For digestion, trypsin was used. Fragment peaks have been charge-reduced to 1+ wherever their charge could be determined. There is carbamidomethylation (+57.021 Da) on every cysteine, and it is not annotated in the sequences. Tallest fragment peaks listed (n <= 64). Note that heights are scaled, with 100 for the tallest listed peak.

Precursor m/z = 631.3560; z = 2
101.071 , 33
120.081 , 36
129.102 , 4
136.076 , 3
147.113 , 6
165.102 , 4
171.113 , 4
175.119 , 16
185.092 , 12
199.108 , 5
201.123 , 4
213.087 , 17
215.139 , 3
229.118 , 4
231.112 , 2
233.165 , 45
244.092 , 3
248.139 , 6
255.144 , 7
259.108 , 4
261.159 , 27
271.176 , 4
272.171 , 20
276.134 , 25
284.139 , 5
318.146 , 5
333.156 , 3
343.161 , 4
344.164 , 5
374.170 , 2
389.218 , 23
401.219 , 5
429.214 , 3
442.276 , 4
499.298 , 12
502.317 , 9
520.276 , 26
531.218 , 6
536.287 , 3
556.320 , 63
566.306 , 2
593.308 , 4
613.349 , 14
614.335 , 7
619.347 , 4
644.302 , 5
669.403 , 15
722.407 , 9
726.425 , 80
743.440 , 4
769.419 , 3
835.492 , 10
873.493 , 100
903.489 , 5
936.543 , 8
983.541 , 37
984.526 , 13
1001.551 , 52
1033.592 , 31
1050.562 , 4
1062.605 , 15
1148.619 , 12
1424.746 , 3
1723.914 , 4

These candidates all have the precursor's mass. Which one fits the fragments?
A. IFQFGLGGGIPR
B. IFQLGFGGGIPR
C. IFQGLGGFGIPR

IFQFGLGGGIPR, labeled A. Number of matched b and y ions: 14 for A, 10 for B and 8 for C.

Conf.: 99%
Fragment matches: 101.071 = imm(Q) | 120.081 = imm(F) | 171.113 = internal GL | 175.119 = y_1 | 233.165 = a_2 | 248.139 = internal FQ-CO | 255.144 = y_2-NH3 | 261.159 = b_2 | 272.171 = y_2 | 276.134 = internal FQ | 333.156 = internal QFG | 389.218 = b_3 | 442.276 = y_4 | 499.298 = y_5 | 536.287 = b_4 | 556.320 = y_6 | 566.306 = y_11-NH3++ | 593.308 = b_5 | 669.403 = y_7 | 726.425 = y_8 | 873.493 = y_9 | 984.526 = y_10-NH3 | 1001.551 = y_10 | 1148.619 = y_11